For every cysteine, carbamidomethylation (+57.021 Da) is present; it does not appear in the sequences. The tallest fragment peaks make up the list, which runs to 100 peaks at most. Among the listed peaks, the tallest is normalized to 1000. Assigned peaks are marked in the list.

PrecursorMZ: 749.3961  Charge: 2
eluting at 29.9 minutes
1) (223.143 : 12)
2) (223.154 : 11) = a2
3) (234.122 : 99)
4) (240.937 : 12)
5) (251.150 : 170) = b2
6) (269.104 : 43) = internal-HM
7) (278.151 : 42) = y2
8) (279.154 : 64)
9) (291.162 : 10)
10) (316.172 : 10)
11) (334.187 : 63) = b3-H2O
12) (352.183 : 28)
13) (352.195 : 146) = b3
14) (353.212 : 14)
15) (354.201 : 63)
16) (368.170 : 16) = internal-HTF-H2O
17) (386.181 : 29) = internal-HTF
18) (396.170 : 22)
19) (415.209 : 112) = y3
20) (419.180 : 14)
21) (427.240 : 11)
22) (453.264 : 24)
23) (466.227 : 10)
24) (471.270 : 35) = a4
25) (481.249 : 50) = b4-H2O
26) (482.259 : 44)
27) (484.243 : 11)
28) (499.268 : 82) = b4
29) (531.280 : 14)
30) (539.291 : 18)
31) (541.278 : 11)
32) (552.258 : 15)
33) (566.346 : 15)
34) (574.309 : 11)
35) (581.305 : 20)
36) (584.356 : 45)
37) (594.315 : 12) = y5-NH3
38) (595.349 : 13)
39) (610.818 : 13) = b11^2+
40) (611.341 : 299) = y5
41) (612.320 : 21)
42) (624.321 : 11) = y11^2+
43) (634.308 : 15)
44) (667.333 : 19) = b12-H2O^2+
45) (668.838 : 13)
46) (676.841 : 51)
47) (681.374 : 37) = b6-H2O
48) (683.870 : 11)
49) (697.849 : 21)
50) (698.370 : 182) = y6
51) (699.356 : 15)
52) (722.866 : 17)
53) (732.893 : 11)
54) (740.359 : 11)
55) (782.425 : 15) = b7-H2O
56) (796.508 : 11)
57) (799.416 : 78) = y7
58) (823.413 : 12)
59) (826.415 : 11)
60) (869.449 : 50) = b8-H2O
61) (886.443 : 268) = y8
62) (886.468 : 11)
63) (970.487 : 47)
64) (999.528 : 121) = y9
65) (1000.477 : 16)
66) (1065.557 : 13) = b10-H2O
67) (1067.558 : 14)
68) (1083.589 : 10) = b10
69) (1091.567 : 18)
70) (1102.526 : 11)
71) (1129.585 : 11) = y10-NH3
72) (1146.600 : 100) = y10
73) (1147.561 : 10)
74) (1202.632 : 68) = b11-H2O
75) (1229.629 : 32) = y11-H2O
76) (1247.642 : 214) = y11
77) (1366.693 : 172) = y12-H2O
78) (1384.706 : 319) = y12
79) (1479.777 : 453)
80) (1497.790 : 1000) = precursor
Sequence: IHTFISTSPVHMK (0.99)
Formula: C68H108N18O18S
Calculated mass: 1496.7810 Da
Explained intensity: 73%
Cleavages seen: 10 of 12
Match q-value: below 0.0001
Taxon: Caulobacter vibrioides
Measured neutral mass: 1496.778 Da
Residues whose order the peaks leave open: P9-V10, M12-K13

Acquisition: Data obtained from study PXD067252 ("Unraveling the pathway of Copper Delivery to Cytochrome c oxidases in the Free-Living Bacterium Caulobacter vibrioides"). Biological source: Caulobacter vibrioides NA1000. Sample conditions: strain: NA1000; material: whole cells. Proteolysis: trypsin. Instrument: timsTOF Pro.